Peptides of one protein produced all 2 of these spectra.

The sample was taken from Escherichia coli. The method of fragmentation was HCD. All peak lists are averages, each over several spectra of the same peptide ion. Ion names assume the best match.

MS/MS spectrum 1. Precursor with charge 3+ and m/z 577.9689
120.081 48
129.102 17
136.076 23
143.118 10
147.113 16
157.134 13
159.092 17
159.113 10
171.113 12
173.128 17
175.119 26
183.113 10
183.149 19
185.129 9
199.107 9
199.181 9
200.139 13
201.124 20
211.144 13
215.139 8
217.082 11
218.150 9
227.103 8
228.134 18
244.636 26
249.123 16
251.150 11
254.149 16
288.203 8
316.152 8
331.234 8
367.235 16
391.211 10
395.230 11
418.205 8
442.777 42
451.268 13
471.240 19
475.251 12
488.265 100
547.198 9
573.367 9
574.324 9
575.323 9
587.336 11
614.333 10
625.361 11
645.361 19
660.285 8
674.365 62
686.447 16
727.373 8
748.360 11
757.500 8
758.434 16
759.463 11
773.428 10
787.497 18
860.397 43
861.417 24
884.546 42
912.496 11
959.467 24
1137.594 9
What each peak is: {"y1 +R": 175.119, "y3 +LC": 391.211, "y4 +P": 488.265, "y4++": 244.636, "y5 +V": 587.336, "y6 +S": 674.365, "y7 +V": 773.428, "b2 +TV": 201.124, "b4 +LH": 451.268, "b5 +Y": 614.333, "b7 +MD": 860.397, "b8 +V": 959.467, "y4-NH3": 471.240, "b2-H2O": 183.113, "a2": 173.128, "int HYMD": 547.198, "imm. Y": 136.076}
Assignment: TVLHYMDVVSVPLCR [confident]

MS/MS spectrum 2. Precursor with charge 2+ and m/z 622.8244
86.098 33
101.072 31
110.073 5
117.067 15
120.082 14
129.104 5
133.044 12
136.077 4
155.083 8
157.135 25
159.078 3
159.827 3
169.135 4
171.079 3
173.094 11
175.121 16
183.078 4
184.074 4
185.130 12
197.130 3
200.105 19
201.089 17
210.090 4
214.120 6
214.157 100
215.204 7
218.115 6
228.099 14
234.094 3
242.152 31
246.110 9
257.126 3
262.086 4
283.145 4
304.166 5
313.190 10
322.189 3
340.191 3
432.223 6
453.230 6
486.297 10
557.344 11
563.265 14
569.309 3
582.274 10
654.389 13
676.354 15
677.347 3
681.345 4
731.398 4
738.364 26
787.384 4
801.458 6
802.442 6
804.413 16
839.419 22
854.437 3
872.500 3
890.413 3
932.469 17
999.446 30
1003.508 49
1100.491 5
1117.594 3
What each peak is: {"y1 +R": 175.121, "y2 +E": 304.166, "y3 +Q": 432.223, "y4 +M": 563.265, "y5 +L": 676.354, "y6 +Q": 804.413, "y7 +Q": 932.469, "y8 +A": 1003.508, "b2 +(+57.02)-AL": 242.152, "b3 +A": 313.190, "b5 +QQ": 569.309, "y6-NH3": 787.384, "a1": 101.072, "a2": 214.157, "int LA-CO": 157.135, "int LA": 185.130, "int AQ": 200.105, "int QQ": 257.126, "imm. L/I": 86.098, "y5 isotope": 677.347}
Assignment: (+57.02)-ALAQQLMQER [confident]

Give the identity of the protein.
N-acetylneuraminate lyase (nanA, P0A6L4).

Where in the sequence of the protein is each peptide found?
TVLHYMDVVSVPLCR (257-271), ALAQQLMQER (287-296).

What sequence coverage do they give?
Sequence coverage is 8% (25 of 297 residues).